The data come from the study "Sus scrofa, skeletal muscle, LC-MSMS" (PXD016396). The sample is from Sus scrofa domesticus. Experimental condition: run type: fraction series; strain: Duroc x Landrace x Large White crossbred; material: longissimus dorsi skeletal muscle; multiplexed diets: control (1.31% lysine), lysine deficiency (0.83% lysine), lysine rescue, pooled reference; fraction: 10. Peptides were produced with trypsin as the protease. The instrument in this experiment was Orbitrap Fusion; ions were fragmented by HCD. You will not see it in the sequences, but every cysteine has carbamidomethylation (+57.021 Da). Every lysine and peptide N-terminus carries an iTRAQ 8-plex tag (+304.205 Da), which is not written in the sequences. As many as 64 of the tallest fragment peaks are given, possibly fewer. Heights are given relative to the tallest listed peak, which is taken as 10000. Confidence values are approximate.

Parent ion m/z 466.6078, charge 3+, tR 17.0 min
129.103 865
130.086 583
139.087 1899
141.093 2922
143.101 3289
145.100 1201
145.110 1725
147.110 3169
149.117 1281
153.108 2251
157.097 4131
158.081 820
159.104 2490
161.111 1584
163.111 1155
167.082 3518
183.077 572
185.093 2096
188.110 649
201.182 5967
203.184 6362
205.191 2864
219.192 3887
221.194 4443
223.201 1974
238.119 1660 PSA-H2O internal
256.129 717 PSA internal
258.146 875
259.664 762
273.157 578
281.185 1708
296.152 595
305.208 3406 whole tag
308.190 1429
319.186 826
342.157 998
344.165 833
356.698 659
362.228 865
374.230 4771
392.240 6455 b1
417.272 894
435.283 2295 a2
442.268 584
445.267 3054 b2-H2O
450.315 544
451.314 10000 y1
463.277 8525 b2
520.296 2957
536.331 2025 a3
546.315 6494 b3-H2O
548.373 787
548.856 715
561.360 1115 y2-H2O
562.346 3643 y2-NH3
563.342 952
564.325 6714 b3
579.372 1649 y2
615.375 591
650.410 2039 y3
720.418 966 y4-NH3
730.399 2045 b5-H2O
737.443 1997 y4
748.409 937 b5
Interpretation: SATPSAQK
Estimated confidence: almost certain
Modifications: only the fixed ones
Calculated monoisotopic mass: 1396.8136 Da
Mass error: -8.6 ppm
Intensity explained: 44%
Cleavages seen: 7 of 7
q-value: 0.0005
Specificity: one end was not made by the enzyme
Order taken from the database: none